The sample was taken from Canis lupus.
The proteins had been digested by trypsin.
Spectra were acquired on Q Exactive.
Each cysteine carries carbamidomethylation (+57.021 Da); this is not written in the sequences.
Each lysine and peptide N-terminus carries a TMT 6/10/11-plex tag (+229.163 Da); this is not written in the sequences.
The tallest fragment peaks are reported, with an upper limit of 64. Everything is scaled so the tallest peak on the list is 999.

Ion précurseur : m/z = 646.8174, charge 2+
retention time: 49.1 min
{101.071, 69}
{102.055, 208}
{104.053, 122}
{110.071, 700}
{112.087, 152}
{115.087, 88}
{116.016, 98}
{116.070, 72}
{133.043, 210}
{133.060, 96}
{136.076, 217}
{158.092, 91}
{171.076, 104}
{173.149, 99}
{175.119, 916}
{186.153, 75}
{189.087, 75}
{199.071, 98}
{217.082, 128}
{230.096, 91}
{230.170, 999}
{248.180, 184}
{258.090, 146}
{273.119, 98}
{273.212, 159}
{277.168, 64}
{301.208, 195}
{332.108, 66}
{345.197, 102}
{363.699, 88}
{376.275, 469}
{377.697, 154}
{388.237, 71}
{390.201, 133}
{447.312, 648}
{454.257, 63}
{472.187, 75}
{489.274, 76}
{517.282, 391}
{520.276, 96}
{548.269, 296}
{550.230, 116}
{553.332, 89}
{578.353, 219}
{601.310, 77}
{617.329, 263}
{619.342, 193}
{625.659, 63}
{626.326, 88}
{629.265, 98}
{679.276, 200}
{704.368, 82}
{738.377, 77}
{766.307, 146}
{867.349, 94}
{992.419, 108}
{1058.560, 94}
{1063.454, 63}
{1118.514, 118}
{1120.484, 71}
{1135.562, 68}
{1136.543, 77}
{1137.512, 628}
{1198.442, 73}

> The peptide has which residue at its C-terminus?
Arginine, R.

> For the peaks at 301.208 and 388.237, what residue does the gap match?
The observed gap, 87.029, agrees with the residue mass of serine (S), 87.032.

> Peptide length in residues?
9 residues in total.

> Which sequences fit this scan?
ASCVPCVDR
Match probability: 95%

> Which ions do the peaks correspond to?
230.170 [intact tag] | 175.119 [y1] | 548.269 [b3] | 133.043 [immonium C(cam)] | 301.208 [b1] | 273.212 [a1] | 112.087 [immonium R-NH3] | 1118.514 [b8] | 992.419 [y8] | 273.119 [y2-NH3] | 629.265 [y5-NH3] | 520.276 [a3] | 158.092 [y1-NH3] | 388.237 [b2]